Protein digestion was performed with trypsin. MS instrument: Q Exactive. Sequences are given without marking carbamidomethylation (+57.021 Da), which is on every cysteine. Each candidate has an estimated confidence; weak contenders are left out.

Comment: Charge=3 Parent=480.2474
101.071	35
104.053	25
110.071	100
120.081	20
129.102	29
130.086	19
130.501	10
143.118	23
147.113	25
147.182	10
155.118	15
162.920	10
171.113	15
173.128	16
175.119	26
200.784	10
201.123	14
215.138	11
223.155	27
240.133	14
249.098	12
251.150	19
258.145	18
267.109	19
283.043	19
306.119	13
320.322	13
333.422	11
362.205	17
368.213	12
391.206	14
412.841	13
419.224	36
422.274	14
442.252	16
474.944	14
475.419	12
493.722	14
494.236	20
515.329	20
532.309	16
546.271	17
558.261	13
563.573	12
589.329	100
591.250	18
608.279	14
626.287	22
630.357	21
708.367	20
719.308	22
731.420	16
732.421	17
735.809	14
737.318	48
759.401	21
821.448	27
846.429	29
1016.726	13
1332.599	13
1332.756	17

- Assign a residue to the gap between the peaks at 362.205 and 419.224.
  Between the peaks lies a gap of 57.019, matching glycine (G), for which the residue mass is 57.021.

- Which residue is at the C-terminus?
  Lysine (K).

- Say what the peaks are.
  101.071 is immonium Q, 110.071 is immonium H, 129.102 is y1-H2O, 130.086 is y1-NH3, 147.113 is y1, 249.098 is b2-H2O, 258.145 is y2-NH3, 267.109 is b2, 306.119 is b3-H2O, 362.205 is y3, 419.224 is y4, 494.236 is b5, 532.309 is y5, 589.329 is y6, 591.250 is b6-H2O, 719.308 is b7-H2O, 737.318 is b7

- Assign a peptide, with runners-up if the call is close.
  EHGLGDQIGLGSQK
Estimated probability: 99%
Competing matches: nothing close

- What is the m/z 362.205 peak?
  The annotation at m/z 362.205 is y3, which stands for the last 3 residues (SQK), charge 1+.

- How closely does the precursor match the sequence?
  -0.6 ppm, based on a calculated m/z of 480.2477.